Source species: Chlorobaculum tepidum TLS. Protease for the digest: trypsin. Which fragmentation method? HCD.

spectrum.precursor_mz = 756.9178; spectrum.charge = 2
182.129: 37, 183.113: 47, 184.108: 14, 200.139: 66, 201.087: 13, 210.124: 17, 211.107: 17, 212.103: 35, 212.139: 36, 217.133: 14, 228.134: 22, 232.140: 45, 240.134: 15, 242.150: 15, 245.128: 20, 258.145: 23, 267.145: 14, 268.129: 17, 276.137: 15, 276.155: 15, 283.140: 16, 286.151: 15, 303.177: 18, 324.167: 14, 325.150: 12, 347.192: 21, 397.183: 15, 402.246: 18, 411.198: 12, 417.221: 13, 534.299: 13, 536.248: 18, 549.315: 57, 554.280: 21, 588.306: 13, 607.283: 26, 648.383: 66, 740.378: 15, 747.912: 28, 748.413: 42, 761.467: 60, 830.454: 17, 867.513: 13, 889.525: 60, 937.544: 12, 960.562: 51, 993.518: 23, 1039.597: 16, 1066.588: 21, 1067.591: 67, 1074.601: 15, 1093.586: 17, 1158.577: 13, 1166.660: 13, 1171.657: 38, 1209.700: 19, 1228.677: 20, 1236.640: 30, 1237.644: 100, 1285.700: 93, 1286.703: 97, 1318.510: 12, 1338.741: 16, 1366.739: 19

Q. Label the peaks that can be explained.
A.
303.177 y2 +QR
402.246 y3 +V
549.315 y4 +F
648.383 y5 +V
761.467 y6 +I
889.525 y7 +Q
960.562 y8 +A
1074.601 y9 +N
1171.657 y10 +P
1228.677 y11 +G
1285.700 y12 +G
228.134 b2 +QV
286.151 y2-NH3
210.124 b2-H2O
211.107 b2-NH3
267.145 b3-H2O
268.129 b3-NH3
324.167 b4-H2O
325.150 b4-NH3
536.248 b6-NH3
607.283 b7-NH3
1093.586 b11-H2O
200.139 a2
747.912 prec-H2O++
184.108 int(PN-CO)
212.103 int(PN)
242.150 int(QI)
283.140 int(PNA)
411.198 int(PNAQ)
748.413 prec-H2O++ M+1
1286.703 y12 M+1

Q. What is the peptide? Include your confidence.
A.
1. QVGGPNAQIVFVQR (99%)

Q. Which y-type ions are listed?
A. y2, y3, y4, y5, y6, y7, y8, y9, y10, y11 and y12.

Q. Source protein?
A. Phosphate-binding protein (CT0895, Q8KDZ9), residues 139 to 152.

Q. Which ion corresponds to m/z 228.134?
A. m/z 228.134, ion b2, the first 2 residues (QV), charge 1+.